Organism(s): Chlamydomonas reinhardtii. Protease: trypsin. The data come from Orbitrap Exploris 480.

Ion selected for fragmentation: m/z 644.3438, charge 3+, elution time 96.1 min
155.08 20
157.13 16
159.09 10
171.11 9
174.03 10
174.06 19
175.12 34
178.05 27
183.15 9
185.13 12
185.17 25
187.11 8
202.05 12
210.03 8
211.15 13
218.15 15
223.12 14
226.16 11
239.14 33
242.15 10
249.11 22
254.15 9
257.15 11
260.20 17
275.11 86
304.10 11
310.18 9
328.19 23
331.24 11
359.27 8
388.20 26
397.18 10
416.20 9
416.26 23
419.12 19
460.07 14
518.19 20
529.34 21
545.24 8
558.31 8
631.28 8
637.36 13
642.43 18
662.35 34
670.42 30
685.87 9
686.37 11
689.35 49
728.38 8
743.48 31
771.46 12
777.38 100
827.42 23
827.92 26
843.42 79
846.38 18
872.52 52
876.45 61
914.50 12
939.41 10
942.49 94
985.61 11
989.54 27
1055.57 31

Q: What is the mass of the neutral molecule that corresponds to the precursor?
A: 1930.010 Da, found by subtracting 1.00728 from the m/z and multiplying the difference by 3.

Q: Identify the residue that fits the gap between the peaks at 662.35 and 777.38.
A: A gap of 115.03 fits aspartate (D), residue mass 115.03.

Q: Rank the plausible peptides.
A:
1. KGPAFGMPGVLVDGMDVLK, firm

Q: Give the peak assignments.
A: 260.20 [y2+ +LK], 359.27 [y3+ +V], 662.35 [y6+ +GMD], 777.38 [y7+ +D], 876.45 [y8+ +V], 989.54 [y9+ +L], 558.31 [b6+], 689.35 [b7+ +M], 843.42 [b9+ +PG], 942.49 [b10+ +V], 1055.57 [b11+ +L], 827.42 [b17-H2O++], 914.50 [a10+], 254.15 [internal PGV], 304.10 [internal DGM], 328.19 [internal LVD], 419.12 [internal DGMD], 827.92 [b17-H2O++ 13C]

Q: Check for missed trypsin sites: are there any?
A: No cut occurred after K1, so the count is 1.

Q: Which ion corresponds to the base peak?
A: m/z 777.38, ion y7+, the last 7 residues (DGMDVLK), charge 1+.

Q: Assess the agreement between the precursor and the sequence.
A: The calculated m/z equals 644.3425; accordingly, the error equals +2.0 ppm.

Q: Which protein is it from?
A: Pyruvate dehydrogenase E1 component subunit alpha (CHLRE_02g099850v5, A0A2K3E272), residues 313 to 331.